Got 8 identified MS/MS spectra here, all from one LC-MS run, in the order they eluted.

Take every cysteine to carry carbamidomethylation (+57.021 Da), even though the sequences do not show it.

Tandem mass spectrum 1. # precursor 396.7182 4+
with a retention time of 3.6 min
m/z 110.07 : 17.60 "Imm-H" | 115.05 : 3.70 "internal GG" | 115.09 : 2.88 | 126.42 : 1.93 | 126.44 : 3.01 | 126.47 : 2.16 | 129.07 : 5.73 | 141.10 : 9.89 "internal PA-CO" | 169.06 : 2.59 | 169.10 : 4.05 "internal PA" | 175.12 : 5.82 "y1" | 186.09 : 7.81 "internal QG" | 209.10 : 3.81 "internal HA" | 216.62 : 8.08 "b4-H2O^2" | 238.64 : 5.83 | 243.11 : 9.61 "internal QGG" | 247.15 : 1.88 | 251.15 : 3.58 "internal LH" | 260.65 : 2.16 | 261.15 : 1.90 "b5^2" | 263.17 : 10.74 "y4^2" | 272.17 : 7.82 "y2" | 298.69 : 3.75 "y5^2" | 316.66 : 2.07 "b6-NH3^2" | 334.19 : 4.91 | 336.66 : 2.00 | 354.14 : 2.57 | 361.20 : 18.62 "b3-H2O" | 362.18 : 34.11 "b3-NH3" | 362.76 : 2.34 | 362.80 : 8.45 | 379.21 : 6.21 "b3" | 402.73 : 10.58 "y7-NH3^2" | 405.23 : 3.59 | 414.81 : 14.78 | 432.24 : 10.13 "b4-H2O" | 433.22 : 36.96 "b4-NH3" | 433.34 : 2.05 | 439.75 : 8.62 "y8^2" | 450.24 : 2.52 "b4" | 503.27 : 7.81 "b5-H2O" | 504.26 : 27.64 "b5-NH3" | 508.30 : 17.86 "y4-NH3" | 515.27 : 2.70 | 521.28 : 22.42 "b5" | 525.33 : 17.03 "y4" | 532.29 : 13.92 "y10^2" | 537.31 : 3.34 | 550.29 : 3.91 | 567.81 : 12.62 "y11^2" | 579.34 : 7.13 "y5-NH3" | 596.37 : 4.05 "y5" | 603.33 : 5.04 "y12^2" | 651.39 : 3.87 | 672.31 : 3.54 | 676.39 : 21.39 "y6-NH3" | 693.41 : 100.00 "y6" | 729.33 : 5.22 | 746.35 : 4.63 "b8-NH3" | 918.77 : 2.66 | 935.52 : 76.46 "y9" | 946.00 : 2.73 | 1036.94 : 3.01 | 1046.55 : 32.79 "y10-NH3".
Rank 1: QLHAAQGGQPAPRPR (0.99)
PTMs: none
Monoisotopic mass: 1582.8441 Da
Backbone bonds with an ion: 10 of 14
Species: Sordaria macrospora
Observed mass: 1582.844 Da

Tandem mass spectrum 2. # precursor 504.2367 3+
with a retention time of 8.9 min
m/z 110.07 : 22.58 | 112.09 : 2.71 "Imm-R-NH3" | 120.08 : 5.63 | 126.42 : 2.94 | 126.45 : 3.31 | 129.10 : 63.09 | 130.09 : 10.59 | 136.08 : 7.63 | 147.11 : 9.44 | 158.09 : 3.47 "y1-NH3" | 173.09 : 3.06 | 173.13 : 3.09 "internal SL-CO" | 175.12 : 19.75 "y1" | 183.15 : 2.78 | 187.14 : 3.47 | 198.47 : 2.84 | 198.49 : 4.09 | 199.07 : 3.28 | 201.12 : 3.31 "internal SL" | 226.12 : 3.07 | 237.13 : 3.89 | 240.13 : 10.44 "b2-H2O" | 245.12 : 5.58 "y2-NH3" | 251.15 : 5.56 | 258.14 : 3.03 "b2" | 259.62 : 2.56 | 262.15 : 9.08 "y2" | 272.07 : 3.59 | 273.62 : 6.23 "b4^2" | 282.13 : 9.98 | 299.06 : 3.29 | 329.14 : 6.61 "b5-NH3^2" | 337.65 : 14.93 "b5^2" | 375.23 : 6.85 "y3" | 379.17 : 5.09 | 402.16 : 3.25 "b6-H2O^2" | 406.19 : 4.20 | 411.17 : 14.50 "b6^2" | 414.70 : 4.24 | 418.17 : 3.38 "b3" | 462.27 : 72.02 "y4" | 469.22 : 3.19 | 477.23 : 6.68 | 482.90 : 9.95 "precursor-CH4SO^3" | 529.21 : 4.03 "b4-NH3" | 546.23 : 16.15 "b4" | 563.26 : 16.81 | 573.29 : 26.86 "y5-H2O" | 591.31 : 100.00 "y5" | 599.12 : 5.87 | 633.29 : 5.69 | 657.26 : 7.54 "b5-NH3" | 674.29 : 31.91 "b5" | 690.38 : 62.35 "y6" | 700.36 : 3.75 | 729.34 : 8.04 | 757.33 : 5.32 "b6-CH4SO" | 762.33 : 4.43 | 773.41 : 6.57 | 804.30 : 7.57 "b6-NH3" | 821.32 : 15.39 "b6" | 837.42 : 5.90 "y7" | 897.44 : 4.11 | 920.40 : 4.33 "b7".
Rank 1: KECQQM[Oxidation]VESLSR (0.99)
PTMs: oxidation on M6
Monoisotopic mass: 1509.6916 Da
Backbone bonds with an ion: 10 of 11
Species: Sordaria macrospora
Observed mass: 1509.688 Da

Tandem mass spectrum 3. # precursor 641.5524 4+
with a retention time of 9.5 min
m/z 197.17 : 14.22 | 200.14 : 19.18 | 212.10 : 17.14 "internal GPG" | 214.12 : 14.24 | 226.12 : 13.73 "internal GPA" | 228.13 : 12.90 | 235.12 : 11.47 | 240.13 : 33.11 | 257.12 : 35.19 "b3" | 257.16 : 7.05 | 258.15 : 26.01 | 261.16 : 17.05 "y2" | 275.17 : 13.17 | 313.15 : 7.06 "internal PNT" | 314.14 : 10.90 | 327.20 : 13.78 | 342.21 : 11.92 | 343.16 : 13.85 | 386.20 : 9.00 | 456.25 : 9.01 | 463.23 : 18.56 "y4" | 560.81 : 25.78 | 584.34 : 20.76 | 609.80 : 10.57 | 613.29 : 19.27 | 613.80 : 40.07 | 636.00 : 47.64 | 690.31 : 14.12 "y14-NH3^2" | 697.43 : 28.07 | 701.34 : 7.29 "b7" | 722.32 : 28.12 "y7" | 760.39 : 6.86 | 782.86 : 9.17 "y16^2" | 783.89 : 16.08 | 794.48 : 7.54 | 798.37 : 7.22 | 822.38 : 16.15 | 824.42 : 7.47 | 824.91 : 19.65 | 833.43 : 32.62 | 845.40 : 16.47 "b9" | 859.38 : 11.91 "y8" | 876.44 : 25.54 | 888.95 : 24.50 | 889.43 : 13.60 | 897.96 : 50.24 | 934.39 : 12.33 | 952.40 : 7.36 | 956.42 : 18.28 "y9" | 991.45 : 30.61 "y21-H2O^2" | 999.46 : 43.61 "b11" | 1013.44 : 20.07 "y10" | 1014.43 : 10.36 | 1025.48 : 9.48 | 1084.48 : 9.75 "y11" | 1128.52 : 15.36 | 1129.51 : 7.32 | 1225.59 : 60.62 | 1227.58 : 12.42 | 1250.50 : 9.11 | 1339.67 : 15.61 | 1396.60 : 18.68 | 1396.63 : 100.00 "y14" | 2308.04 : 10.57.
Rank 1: AANLGHHSGPGPAPNTAGPHGSDMANK (0.90)
PTMs: none
Monoisotopic mass: 2562.1782 Da
Backbone bonds with an ion: 12 of 26
Species: Sordaria macrospora
Observed mass: 2562.180 Da
Probably co-isolated: KEVNILPHDTQKDEQK [z=3] - b2 258.15, y2 275.17, b5 584.34, b6 697.43, y7 876.44, y9 1128.52

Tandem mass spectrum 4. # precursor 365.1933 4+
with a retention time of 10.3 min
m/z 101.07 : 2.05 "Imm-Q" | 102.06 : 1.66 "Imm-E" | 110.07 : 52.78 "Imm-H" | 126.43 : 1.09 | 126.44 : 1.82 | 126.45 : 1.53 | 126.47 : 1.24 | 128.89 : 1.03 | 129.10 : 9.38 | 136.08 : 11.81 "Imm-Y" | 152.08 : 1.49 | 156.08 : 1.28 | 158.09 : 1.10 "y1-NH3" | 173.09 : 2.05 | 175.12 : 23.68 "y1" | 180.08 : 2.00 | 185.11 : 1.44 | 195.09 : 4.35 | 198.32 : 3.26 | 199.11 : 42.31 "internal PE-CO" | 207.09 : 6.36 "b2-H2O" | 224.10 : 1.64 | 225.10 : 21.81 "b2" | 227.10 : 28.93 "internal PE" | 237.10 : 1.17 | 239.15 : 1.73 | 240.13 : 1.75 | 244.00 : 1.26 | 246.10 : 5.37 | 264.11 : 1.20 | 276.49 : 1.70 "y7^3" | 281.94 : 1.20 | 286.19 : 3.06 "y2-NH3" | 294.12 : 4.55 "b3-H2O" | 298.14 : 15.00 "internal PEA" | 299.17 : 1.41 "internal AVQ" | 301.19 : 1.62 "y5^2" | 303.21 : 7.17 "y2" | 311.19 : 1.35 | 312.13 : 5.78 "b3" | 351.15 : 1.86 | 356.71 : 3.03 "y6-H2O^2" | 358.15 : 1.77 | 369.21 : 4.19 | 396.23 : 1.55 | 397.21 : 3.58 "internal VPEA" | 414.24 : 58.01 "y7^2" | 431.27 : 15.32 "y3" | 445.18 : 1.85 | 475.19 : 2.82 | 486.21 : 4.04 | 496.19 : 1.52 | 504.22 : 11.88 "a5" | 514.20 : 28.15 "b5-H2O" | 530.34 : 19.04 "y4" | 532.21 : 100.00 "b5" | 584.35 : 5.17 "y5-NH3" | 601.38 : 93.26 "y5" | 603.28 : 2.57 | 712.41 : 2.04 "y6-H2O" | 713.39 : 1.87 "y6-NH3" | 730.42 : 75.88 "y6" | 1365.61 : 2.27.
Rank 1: HSSYGVPEAVQKR (0.99)
PTMs: none
Monoisotopic mass: 1456.7423 Da
Backbone bonds with an ion: 10 of 12
Species: Sordaria macrospora
Observed mass: 1456.744 Da

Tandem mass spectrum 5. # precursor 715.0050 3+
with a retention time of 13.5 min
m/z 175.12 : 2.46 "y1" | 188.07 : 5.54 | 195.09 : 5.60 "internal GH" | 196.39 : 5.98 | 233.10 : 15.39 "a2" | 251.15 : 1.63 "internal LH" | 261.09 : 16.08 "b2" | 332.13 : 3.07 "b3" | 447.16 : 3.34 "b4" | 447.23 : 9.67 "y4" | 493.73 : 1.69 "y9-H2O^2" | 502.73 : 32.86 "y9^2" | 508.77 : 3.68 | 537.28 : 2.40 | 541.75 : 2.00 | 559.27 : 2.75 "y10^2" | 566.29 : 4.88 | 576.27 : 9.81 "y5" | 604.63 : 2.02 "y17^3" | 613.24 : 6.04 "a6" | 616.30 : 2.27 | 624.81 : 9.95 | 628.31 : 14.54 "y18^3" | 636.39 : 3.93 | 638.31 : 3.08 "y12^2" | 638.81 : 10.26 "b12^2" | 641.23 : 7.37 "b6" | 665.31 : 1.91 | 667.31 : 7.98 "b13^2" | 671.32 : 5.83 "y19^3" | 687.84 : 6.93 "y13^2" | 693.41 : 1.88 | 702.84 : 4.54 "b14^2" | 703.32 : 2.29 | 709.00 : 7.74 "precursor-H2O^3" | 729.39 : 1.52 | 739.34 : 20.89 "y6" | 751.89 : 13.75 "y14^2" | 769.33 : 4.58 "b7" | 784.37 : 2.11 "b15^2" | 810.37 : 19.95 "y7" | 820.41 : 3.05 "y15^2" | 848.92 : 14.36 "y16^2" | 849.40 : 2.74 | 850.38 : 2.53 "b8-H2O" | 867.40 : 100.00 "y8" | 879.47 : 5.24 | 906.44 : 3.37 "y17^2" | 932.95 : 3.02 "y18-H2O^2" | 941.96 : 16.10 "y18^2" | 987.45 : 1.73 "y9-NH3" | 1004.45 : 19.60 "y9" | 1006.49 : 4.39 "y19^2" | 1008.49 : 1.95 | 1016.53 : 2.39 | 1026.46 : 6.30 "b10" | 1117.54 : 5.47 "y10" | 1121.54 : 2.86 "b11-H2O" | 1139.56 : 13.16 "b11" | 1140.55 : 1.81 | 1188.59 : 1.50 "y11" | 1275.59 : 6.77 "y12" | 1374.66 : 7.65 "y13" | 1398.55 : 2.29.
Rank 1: MEADGHKVSALHGAYEGQSR (0.99)
PTMs: none
Monoisotopic mass: 2141.9912 Da
Backbone bonds with an ion: 17 of 19
Species: Sordaria macrospora
Observed mass: 2141.993 Da

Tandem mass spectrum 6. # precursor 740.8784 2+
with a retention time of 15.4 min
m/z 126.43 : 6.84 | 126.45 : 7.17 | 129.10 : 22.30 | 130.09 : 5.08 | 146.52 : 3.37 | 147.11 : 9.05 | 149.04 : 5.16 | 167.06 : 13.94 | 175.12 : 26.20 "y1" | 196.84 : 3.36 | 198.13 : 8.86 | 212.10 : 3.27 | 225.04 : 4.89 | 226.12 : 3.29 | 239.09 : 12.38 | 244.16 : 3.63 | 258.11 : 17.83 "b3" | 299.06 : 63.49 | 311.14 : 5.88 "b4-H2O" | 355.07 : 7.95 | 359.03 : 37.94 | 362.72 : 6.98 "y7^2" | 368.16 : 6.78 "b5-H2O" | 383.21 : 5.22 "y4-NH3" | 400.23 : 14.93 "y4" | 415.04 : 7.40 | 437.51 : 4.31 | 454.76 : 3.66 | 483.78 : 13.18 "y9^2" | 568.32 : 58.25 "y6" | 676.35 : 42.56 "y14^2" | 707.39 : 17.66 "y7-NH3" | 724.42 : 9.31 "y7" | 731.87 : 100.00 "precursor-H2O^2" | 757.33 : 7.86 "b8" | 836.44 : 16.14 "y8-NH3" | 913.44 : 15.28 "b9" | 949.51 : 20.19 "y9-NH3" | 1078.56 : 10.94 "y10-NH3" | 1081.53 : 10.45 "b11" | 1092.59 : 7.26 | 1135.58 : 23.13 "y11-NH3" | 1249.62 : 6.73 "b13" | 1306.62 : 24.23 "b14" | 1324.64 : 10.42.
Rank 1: EGAAGELERPAPAGR (0.99)
PTMs: none
Monoisotopic mass: 1479.7430 Da
Backbone bonds with an ion: 8 of 14
Species: Sordaria macrospora
Observed mass: 1479.742 Da

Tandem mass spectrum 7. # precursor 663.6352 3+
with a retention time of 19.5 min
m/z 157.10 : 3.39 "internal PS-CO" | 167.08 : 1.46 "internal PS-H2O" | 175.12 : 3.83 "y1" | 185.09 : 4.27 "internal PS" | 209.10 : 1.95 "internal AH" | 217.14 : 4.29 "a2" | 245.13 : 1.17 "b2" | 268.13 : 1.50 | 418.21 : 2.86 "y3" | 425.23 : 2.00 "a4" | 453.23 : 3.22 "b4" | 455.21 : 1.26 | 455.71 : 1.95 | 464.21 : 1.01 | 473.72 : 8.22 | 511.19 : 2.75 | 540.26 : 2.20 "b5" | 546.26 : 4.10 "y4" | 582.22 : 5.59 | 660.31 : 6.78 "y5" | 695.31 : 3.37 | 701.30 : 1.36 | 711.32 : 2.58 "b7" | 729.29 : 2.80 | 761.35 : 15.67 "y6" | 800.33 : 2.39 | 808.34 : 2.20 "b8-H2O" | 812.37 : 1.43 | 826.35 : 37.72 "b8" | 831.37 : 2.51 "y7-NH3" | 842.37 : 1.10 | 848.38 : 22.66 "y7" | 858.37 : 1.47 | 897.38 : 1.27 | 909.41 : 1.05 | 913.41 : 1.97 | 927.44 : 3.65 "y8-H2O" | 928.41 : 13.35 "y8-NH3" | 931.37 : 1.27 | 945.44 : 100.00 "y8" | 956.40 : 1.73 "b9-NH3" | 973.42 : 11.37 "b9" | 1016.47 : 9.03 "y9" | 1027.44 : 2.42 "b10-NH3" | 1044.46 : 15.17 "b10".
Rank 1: MIAHSGNDFAPSTNQNER (0.99)
PTMs: none
Monoisotopic mass: 1987.8806 Da
Backbone bonds with an ion: 13 of 17
Species: Sordaria macrospora
Observed mass: 1987.884 Da

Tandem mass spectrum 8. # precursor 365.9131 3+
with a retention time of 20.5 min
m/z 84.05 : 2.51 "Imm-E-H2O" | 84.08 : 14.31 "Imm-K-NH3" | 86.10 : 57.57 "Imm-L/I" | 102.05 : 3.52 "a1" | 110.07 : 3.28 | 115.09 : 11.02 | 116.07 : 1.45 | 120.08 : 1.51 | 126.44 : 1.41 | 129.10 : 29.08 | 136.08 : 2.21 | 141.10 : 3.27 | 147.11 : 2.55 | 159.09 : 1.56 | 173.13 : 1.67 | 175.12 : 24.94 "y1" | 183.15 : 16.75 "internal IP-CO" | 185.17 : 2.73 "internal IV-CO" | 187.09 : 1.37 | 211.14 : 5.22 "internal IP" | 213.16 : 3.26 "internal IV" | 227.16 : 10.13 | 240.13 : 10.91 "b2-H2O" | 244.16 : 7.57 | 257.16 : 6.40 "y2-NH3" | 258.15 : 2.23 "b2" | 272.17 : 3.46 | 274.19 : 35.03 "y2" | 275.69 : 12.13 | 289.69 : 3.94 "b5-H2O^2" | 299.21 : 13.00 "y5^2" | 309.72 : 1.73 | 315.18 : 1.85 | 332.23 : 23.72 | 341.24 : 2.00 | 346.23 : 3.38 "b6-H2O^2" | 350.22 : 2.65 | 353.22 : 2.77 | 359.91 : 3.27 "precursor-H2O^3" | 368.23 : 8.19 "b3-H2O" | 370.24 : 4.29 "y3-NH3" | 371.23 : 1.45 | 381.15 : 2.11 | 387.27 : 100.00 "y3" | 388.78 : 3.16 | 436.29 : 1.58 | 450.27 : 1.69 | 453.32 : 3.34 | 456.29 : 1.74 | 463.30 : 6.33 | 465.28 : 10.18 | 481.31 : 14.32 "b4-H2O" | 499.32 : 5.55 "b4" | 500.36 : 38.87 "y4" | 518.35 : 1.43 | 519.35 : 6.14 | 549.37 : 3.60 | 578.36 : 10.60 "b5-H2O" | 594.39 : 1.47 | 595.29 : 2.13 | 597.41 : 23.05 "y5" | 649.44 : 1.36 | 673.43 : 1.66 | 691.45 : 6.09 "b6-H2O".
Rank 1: EKKIPLIVR (0.99)
PTMs: none
Monoisotopic mass: 1094.7176 Da
Backbone bonds with an ion: 6 of 8
Species: Sordaria macrospora
Observed mass: 1094.717 Da

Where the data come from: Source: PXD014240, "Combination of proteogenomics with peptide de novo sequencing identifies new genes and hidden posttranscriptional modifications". Sample origin: Sordaria macrospora. Sample details: strain: R19027 (wild type); genotype: wild type; genome: PRJNA391581; material: mycelium; time: 7 days; medium: BMM liquid medium; method: trypsin digestion, pH 8. Proteolytic enzyme: trypsin.